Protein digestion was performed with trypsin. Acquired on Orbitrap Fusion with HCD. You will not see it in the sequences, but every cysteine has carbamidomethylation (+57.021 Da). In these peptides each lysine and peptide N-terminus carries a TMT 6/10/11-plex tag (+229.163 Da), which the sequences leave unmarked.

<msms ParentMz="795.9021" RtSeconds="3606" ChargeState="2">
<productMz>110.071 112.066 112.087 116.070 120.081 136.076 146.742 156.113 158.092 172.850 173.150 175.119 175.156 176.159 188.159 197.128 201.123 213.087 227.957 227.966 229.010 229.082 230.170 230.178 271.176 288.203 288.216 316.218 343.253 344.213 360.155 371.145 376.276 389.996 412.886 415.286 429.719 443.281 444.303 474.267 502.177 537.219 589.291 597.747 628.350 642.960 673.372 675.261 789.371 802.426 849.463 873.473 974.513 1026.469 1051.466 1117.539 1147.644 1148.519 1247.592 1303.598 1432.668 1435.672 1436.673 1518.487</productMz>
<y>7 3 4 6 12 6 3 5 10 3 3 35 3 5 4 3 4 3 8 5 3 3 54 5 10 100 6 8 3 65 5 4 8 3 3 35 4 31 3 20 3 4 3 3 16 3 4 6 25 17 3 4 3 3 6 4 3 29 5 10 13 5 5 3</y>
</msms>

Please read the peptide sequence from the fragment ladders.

The precursor m/z of 795.9021 at charge 2+ translates to a neutral mass of 1589.790 Da.

y series read C-terminus first; origin at water plus a proton (19.018):
y1 175.119: +156.101 = R
y2 288.203: +113.084 = L/I
y? 474.267: +186.064 = a mass that would fit W, or A + D, or E + G
y? 589.291: +115.024 = D
y? 789.371: +200.080 = a mass that would fit A + E
y? 1051.466: +262.095 = a mass that would fit D + F, or M + M
y? 1148.519: +97.053 = P
y? 1247.592: +99.073 = V
Last y ion to whole peptide (MH+): 343.20 = N with the terminal +229.16

For the b series, read from the N-terminus and start from a proton (1.007):
b1 344.213: +343.206 = N with the terminal +229.16
b2 443.281: +99.068 = V
b? 802.426: +359.145 = an open gap
b? 873.473: +71.047 = A
b? 1117.539: +244.066 = a mass that would fit D + E
b? 1303.598: +186.059 = a mass that would fit A + D, or E + G
Remaining mass between the last b ion and MH+ - H2O: 269.19 = a mass that would fit L/I + R

Given the precursor mass, the b ion at 873.473 and the y ion at 589.291 break bonds that are 129.04 apart: E

Combined: NVP[262.095 Da]AED[186.059 Da]LR. These steps give only the mass of each gap. L stands for leucine or isoleucine, which have the same mass.

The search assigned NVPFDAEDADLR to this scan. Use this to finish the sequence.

FD weighs 262.095, for the gap of 262.095.
AD weighs 186.064, for the gap of 186.059.
Peptide mass: 1589.789 Da (calculated).

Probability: 99%
Labelled peaks:
m/z 112.09: Imm-R-NH3
m/z 120.08: Imm-F
m/z 158.09: y1-NH3
m/z 175.12: y1
m/z 197.13: int VP
m/z 230.17: tag ion
m/z 271.18: y2-NH3
m/z 288.20: y2
m/z 316.22: a1
m/z 344.21: b1
m/z 360.16: int PFD
m/z 415.29: a2
m/z 443.28: b2
m/z 474.27: y4
m/z 589.29: y5
m/z 675.26: int PFDAED
m/z 789.37: y7
m/z 802.43: b5
m/z 873.47: b6
m/z 1051.47: y9
m/z 1117.54: b8
m/z 1148.52: y10
m/z 1247.59: y11
m/z 1303.60: b10